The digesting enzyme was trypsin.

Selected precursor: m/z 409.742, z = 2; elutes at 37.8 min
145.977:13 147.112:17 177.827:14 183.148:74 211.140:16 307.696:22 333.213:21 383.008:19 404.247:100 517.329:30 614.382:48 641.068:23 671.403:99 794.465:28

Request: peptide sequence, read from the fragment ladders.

In neutral form, the 2+ precursor at m/z 409.742 has a mass of 817.469 Da.

The y-ion series, read from the C-terminus, with a start of 19.018 (water plus a proton):
y1 147.112: +128.094 = K
y3 333.213: +186.101 = possibly S + V (order not shown)
y4 404.247: +71.034 = A
y5 517.329: +113.082 = L/I
y6 614.382: +97.053 = P
y7 671.403: +57.021 = G
Final y -> MH+: 147.07 = F

What the steps support is FGPLA(186.101 Da)K; they leave the rest open. Any L could be I.

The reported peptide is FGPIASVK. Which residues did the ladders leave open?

Gap 186.101 -> SV (186.100)
Peptide mass: 817.470 Da (calculated).

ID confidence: 0.99
Labelled peaks:
147.11 → y1
333.21 → y3
404.25 → y4
517.33 → y5
614.38 → y6
307.70 → y6^2
671.40 → y7